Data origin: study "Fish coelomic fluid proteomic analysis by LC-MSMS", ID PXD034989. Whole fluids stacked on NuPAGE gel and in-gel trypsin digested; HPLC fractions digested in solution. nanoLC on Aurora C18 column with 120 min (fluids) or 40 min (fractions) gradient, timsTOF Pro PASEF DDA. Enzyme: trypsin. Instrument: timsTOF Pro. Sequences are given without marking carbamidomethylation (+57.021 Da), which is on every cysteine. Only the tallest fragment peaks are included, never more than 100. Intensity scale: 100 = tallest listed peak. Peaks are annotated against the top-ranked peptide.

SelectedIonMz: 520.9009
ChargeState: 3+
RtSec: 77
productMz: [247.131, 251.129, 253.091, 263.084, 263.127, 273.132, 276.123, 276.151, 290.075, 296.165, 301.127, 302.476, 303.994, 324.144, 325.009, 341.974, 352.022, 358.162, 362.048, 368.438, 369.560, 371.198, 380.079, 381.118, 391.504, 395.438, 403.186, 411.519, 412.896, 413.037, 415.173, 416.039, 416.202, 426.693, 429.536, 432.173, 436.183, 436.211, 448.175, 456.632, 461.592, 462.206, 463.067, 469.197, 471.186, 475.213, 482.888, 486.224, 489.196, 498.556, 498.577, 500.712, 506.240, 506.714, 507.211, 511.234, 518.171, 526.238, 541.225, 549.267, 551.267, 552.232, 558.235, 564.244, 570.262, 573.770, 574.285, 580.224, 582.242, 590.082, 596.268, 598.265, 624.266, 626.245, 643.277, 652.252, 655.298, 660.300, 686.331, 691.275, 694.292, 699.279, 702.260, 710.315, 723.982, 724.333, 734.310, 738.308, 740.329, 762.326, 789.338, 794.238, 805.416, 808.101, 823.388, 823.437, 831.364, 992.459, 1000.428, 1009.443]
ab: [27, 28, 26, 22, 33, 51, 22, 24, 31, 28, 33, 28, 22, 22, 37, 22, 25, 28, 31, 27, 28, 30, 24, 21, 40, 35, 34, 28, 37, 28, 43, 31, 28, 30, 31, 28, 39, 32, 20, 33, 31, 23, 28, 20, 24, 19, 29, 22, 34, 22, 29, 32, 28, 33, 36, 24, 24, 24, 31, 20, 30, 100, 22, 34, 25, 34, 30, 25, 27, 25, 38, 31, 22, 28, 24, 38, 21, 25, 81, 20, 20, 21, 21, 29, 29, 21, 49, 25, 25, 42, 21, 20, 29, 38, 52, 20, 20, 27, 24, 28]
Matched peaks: y2 276.151, y6-H2O²⁺ 403.186, b3 415.173, y3 436.183, y10³⁺ 482.888, b7²⁺ 506.714, b7²⁺ 13C 507.211, y4 549.267, b4 552.232, y8²⁺ 573.770, b9²⁺ 643.277, y9²⁺ 655.298, y5 686.331, b10-NH3²⁺ 699.279, a5 710.315, b5 738.308, y6 823.388, y7-NH3 992.459
Top candidate: NHYHWHHLCEK (prob. 99%)
Modified residues: only the fixed ones
Formula: C70H93N23O17S
Precursor error: -2.0 ppm
Bonds covered: 9 of 10
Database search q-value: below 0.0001